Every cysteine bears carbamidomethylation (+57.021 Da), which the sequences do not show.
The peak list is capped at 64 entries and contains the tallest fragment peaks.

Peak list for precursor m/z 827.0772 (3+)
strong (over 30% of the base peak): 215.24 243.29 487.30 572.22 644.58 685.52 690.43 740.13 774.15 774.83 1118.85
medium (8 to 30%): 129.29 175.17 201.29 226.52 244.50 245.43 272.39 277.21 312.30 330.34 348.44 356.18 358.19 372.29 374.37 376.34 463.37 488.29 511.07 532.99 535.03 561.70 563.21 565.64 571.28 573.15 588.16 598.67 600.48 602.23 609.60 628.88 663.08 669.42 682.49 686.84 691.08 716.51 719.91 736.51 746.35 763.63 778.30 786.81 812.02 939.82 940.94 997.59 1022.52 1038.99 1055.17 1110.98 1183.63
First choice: LEEDISSSM(ox)TNSTAASRPPVTLR at M+1
Probability: 0.80
Other contenders: LEEDISSSM(ox)TN(deam)STAASRPPVTLR, 0.05; something else, 0.15
Precursor neutral mass: 2478.210 Da (M+1 peak)
Interpreted peaks, taking the likeliest candidate:
y(1) 175.17
y(6) 682.49
y(8)(2+) 463.37
y(13)(2+) 685.52
y(21)(2+) 1118.85
b(2) 243.29
b(3) 372.29
b(4) 487.30
b(5) 600.48
b(6)-H2O 669.42
b(16)-H2O(2+) 812.02
a(2) 215.24
y(21)(3+) or a(7) 746.35

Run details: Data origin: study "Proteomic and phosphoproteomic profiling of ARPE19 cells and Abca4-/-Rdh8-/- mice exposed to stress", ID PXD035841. Species in the dataset: Homo sapiens and Mus musculus. Sample details: genotype: Abca4-/-Rdh8-/- double knockout; material: retina. Proteolytic enzyme: trypsin. Instrument: Orbitrap Fusion Lumos (fragmentation by HCD). Low-resolution MS/MS; allow 0.5 m/z on fragment masses.